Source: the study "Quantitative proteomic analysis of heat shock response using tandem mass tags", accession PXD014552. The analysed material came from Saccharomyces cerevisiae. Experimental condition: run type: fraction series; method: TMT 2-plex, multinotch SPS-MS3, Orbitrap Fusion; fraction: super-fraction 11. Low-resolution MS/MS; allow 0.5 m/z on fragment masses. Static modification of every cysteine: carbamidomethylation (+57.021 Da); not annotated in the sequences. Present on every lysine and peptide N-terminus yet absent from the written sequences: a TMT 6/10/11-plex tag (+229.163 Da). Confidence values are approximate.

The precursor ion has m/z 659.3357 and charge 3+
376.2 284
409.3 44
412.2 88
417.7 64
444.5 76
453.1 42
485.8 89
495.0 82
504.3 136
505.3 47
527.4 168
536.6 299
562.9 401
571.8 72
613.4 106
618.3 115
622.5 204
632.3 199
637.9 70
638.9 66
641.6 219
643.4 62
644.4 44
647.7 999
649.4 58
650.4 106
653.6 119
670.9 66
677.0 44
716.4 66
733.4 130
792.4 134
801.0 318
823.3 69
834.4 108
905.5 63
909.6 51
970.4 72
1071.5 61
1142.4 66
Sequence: FGAGNM(ox)FTATDNQK (prob. 99%)
Mods: oxidation on M6
Calculated mass: 1974.9875 Da
Backbone bonds with an ion: 9 of 13
From protein: Chromo domain-containing protein 1 (CHD1, P32657)
Organism: Saccharomyces cerevisiae
Assigned peaks:
mz,ion
376.2,y1
504.3,y2
618.3,y3
733.4,y4
834.4,y5
417.7,y5²⁺
905.5,y6
505.3,b3
823.3,b6
412.2,b6²⁺
970.4,b7
485.8,b7²⁺
1071.5,b8
536.6,b8²⁺
1142.4,b9
571.8,b9²⁺
622.5,b10²⁺
801.0,b13²⁺
716.4,y4-NH3
527.4,b8-H2O²⁺
562.9,b9-H2O²⁺
613.4,b10-H2O²⁺
670.9,b11-H2O²⁺
653.6,prec-H2O³⁺